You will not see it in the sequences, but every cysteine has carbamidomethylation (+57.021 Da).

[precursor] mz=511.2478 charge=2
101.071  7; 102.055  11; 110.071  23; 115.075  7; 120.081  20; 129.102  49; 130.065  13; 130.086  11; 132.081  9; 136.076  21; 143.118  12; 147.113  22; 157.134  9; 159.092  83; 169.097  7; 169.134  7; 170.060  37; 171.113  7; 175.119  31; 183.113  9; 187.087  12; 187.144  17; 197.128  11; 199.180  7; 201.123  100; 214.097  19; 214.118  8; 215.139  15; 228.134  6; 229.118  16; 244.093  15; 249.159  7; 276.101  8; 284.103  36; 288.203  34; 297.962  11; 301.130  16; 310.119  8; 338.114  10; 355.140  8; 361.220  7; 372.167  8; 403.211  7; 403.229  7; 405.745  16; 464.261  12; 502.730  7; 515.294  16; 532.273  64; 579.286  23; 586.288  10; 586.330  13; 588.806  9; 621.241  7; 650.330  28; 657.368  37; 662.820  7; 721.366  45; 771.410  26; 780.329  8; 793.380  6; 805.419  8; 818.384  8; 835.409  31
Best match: WNAAAM[Oxidation]VSR - 0.99
Modified residues: oxidation on M6
Chemical formula: C43H68N14O13S
Error: -0.1 ppm
Matched intensity: 37%
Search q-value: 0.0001
Protein match: Pyruvate dehydrogenase E1 component (aceE, A0AB37X8C8)
Order not fixed by the main ion series: A5-M6, V7-S8
Peak assignments:
imm W	159.092
y1	175.119
int(AAA)	214.118
b2-NH3	284.103
b2	301.130
b3-NH3	355.140
y3	361.220
b3	372.167
p-NH3++	502.730
y5-CH4SO	515.294
y5	579.286
y6-CH4SO	586.330
y6	650.330
y7-CH4SO	657.368
y7	721.366
y8-CH4SO	771.410
y8-NH3	818.384
y8	835.409

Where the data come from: Proteolytic enzyme: trypsin. MS2 spectra: HCD, acquired on Orbitrap Exploris 480.